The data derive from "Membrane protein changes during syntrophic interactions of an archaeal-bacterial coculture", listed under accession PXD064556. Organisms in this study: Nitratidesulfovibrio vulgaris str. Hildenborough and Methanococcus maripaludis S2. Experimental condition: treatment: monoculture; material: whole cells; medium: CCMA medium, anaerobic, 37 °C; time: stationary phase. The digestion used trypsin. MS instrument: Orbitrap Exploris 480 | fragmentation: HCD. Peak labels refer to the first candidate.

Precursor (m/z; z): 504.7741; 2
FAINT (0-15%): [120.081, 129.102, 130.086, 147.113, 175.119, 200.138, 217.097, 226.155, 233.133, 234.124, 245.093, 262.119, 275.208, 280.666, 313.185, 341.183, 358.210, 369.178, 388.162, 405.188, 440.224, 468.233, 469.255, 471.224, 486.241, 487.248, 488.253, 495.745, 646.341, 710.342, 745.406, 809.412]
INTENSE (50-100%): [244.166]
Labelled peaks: 147.113 is y1 +K; 710.342 is y6; 809.412 is y7 +V; 469.255 is y8++ +K; 200.138 is b2 +AK; 129.102 is y1-H2O; 130.086 is y1-NH3; 646.341 is y6-CH4SO; 745.406 is y7-CH4SO
Leading candidate: AKVESSM[+15.9949]LK
Reliability: 90%
Formula: C42H77N11O15S; Mass error: +1.5 ppm; Bonds covered: 4 of 8; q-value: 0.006; Source protein: F420-dependent formate dehydrogenase 1 subunit beta (fdhB1, Q6LXQ2); Observed mass: 1007.534 Da; Residues whose order the peaks leave open: E4-L8